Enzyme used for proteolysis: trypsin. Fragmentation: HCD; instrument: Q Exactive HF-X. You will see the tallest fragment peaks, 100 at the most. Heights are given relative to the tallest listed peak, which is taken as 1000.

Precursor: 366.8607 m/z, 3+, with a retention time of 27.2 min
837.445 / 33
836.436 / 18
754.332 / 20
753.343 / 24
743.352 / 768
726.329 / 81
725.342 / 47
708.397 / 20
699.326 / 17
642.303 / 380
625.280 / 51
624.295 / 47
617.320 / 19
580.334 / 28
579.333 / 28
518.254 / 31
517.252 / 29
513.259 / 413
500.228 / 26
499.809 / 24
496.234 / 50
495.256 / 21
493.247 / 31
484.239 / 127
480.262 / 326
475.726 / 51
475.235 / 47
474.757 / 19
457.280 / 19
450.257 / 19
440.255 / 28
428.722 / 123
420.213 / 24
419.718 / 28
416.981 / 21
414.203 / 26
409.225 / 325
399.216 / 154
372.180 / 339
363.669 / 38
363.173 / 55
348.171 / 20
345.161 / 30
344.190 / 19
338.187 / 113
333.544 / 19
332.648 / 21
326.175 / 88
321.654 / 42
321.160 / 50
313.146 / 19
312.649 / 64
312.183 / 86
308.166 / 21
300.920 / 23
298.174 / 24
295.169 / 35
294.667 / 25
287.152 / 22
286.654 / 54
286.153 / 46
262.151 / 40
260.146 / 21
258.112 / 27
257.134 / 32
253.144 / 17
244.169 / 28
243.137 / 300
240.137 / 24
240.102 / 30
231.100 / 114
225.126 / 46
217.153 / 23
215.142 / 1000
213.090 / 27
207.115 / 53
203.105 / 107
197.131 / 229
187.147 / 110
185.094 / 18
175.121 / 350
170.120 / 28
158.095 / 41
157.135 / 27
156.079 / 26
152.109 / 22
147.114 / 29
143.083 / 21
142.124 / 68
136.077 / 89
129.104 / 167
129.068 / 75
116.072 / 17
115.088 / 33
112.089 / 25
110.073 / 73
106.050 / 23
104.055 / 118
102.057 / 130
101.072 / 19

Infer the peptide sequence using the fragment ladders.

Since the precursor at m/z 366.8607 has charge 3+, its neutral mass is 1097.560 Da.

Here is the y series, read from the C-terminus and starting from water plus a proton (19.018):
y1 175.121: +156.103 = R
y2 312.183: +137.062 = H
y3 399.216: +87.033 = S
y4 513.259: +114.043 = N
y5 642.303: +129.044 = E
y6 743.352: +101.049 = T
Spacing between the final y ion and MH+: 355.22 = unidentified residues

These steps get as far as <gap 355.22>TENSHR, leaving the gaps open.

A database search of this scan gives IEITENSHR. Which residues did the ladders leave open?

IEI accounts for the 355.22 gap (calc. 355.211).
Calculated mass 1097.547 Da; observed 1097.560 Da.

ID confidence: high, 99%
Matched peaks: 175.121 y1, 312.183 y2, 399.216 y3, 513.259 y4, 257.134 y4(2+), 642.303 y5, 321.654 y5(2+), 743.352 y6, 372.180 y6(2+), 428.722 y7(2+), 286.153 y7(3+), 493.247 y8(2+), 243.137 b2, 158.095 y1-NH3, 496.234 y4-NH3, 624.295 y5-H2O, 625.280 y5-NH3, 312.649 y5-H2O(2+), 725.342 y6-H2O, 726.329 y6-NH3, 363.173 y6-H2O(2+), 363.669 y6-NH3(2+), 419.718 y7-H2O(2+), 420.213 y7-NH3(2+), 484.239 y8-H2O(2+), 225.126 b2-H2O, 215.142 a2, 203.105 int. TE-CO, 213.090 int. TE-H2O, 231.100 int. TE, 102.057 imm E, 110.073 imm H, 112.089 imm R-NH3